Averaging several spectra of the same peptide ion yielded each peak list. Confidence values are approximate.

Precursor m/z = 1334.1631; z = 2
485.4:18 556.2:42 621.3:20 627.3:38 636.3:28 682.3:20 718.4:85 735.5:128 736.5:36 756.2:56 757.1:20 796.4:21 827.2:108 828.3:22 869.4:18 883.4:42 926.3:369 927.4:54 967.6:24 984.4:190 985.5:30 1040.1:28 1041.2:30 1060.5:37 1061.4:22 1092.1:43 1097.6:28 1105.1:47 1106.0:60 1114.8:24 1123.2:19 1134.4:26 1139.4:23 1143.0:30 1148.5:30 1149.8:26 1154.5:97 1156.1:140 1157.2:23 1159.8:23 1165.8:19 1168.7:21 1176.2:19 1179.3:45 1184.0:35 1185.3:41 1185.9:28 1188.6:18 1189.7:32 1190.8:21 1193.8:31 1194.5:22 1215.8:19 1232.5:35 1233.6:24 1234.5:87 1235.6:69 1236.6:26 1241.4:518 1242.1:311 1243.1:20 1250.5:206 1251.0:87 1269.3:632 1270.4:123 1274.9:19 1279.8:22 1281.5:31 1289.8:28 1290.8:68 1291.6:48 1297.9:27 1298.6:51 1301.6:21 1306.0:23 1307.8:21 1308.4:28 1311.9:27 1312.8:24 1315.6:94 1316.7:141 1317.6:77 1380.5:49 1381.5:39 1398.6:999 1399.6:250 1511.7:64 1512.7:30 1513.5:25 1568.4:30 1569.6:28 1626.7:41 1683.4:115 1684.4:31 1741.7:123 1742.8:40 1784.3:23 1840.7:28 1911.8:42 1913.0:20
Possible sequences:
1) Q[Gln->pyro-Glu]FLLAAEAVDDIPFGITSNSDVFSK 99%
Elemental formula: C122H183N27O40
Monoisotopic mass: 2666.3116 Da
Intensity explained: 58%
Order not fixed by the main ion series: Q1-A5, G15-I16, S20-K25
Ion assignments:
556.2 → b5
627.3 → b6
682.3 → y6
756.2 → b7
757.1 → b7 13C
796.4 → y7
827.2 → b8
828.3 → b8 13C
883.4 → y8
926.3 → b9
927.4 → b9 13C
984.4 → y9
985.5 → y9 13C
1139.4 → b11-17
1154.5 → y11
1156.1 → b11
1157.2 → b11 13C
1241.4 → a12
1269.3 → b12
1270.4 → b12 13C
1301.6 → y12
1380.5 → y13-18
1398.6 → y13
1399.6 → y13 13C
1511.7 → y14
1512.7 → y14 13C
1626.7 → y15
1741.7 → y16
1742.8 → y16 13C
1840.7 → y17
1911.8 → y18
1913.0 → y18 13C

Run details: The sample was sourced from Rattus norvegicus. Dissociation method: CID. The fragment scans are low resolution (about ±0.5 m/z).